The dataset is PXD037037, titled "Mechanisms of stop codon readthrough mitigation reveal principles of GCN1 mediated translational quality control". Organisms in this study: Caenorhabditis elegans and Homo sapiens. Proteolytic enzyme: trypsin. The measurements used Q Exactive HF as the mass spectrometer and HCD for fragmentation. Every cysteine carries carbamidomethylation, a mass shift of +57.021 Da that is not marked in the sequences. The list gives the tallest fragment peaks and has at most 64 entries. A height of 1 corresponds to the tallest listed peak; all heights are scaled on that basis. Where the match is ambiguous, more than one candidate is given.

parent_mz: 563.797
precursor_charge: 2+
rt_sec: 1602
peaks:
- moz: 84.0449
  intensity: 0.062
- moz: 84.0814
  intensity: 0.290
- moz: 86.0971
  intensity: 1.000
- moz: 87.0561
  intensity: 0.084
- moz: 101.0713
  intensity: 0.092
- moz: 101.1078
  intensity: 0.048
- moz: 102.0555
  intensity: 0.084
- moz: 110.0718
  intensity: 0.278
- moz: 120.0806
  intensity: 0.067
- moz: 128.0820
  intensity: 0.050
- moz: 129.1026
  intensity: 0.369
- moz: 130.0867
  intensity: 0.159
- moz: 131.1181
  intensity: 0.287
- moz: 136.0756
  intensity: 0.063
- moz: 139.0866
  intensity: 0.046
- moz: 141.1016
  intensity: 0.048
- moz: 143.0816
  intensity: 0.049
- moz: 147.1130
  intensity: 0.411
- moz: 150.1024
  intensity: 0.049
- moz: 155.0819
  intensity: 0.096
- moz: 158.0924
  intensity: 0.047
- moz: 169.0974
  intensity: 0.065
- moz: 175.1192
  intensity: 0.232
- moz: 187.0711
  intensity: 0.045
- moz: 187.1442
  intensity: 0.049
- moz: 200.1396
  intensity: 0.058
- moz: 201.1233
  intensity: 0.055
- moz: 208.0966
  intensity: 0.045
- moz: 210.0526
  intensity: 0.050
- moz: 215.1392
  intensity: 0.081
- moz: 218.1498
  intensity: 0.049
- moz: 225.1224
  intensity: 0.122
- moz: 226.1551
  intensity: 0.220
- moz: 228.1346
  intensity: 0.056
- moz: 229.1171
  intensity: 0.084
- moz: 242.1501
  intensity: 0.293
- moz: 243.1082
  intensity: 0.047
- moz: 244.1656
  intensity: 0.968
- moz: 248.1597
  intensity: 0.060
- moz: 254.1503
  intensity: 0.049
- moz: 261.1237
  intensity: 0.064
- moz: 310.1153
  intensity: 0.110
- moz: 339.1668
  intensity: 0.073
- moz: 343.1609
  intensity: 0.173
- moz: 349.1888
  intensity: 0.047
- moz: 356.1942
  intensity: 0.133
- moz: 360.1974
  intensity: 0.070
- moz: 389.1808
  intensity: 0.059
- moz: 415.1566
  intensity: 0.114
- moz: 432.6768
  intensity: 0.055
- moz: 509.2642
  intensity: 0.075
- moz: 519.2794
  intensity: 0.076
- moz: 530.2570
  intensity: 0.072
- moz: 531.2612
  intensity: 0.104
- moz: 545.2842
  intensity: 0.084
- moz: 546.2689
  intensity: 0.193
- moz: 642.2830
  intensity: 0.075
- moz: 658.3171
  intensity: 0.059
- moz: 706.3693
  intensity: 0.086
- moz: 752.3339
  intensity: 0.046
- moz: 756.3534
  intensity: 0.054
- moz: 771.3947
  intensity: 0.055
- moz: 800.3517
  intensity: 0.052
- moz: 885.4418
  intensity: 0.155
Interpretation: IQNLQNGDPK
Reliability: 0.99
Competing matches: none
Formula: C47H79N15O17
Share of listed intensity explained: 59%
Cleavages seen: 6 of 9
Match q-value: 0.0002
Organism: Caenorhabditis elegans
Order not shown by the fragments: I1-Q2, N6-D8
Peak identities: L/I immonium (86.10) | y2 (244.17) | y1 (147.11) | y1-H2O (129.10) | b2 (242.15) | K-NH3 immonium (84.08) | y2-H2O (226.16) | y1-NH3 (130.09) | y8 (885.44) | b3 (356.19) | b2-NH3 (225.12) | QNGD internal (415.16) | Q immonium (101.07) | N immonium (87.06) | b3-NH3 (339.17) | y5 (530.26) | Q-NH3 immonium (84.04) | y6 (658.32) | NL-CO internal (200.14) | NL internal (228.13) | y7 (771.39) | K immonium (101.11) | QN internal (243.11)